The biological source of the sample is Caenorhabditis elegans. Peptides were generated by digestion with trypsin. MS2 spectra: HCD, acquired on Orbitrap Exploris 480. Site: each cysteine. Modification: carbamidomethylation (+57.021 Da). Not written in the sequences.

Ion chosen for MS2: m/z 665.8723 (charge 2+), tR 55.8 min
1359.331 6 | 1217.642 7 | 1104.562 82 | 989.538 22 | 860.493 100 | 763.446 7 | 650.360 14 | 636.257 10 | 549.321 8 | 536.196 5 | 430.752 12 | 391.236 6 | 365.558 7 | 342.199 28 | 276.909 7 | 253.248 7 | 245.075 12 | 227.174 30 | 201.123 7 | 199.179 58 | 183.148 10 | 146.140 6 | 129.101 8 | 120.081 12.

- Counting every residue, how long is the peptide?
  Length: 11 residues.

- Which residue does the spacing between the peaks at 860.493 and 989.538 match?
  The difference is 129.045, which corresponds to glutamate (E), residue mass 129.043.

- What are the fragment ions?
  immonium F at 120.081; a2 at 199.179; b2 at 227.174; DE internal at 245.075; b3 at 342.199; y7(2+) at 430.752; y5 at 650.360; y6 at 763.446; y7 at 860.493; y8 at 989.538; y9 at 1104.562; y10 at 1217.642

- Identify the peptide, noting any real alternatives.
  LLDEPITNIFR
Certainty: almost certain, 99%
Alternatives: n/a

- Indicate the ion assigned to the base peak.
  m/z 860.493 is y7: the last 7 residues (PITNIFR), charge 1+.